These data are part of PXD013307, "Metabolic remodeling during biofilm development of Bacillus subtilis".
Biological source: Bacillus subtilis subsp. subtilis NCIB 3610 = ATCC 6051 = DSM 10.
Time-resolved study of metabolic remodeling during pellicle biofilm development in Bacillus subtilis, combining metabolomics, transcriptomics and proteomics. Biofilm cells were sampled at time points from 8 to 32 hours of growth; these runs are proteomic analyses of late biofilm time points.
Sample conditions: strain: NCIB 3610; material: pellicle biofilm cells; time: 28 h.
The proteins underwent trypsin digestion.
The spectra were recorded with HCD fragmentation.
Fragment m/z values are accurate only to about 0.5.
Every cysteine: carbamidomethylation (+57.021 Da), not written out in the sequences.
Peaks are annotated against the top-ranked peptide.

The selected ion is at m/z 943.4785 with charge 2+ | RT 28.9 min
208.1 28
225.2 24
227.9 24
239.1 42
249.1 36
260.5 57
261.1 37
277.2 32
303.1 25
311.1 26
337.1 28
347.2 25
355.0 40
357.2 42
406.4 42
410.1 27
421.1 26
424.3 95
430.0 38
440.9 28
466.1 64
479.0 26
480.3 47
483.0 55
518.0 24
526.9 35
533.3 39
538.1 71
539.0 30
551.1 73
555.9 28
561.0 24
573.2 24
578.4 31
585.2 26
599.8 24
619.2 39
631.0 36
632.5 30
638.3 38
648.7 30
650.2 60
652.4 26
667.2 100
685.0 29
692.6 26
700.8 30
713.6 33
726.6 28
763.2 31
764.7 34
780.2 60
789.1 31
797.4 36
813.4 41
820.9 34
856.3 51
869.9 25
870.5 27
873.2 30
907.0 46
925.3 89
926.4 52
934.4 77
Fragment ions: 347.2 y3; 619.2 y6; 227.9 b3; 466.1 b5; 650.2 b7; 763.2 b8; 870.5 b17 2+; 337.1 a4; 934.4 precursor-H2O 2+
Putative peptide: VGAHTIALTCNENSAISK - probable, 90%
Modified residues: only the fixed ones
Mass error: +3.2 ppm
Cleavages seen: 7 of 17
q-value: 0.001
Protein match: N-acetylmuramic acid 6-phosphate etherase (murQ, Q45582)
Neutral mass: 1884.942 Da